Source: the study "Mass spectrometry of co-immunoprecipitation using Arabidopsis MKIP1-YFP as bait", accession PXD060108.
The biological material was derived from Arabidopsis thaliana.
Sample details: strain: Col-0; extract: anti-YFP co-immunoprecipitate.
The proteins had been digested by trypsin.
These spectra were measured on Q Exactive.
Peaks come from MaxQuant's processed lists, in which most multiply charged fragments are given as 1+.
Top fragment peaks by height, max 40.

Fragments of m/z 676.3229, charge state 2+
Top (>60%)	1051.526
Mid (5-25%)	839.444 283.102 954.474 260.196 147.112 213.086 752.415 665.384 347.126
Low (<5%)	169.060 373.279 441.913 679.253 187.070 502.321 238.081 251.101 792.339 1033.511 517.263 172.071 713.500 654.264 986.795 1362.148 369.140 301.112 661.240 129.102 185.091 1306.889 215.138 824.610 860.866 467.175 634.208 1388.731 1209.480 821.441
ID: EGNPDSSYEILK
Confidence: almost certain, 99%
Also possible: none found
Explained intensity: 86%
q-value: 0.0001
Measured neutral mass: 1350.631 Da
Residues the ladder does not order: E1-G2
Fragment ions:
1051.526 y9
839.444 y7
283.102 b3-H2O
954.474 y8
260.196 y2
147.112 y1
213.086 int(PD)
752.415 y6
665.384 y5
169.060 b2-H2O
373.279 y3
679.253 int(PDSSYE)
187.070 b2
502.321 y4
251.101 int(SY)
1033.511 y9-H2O
517.263 y9-H2O++
172.071 int(GN)
301.112 b3
129.102 y1-H2O
185.091 int(PD-CO)
467.175 int(SSYE)
821.441 y7-H2O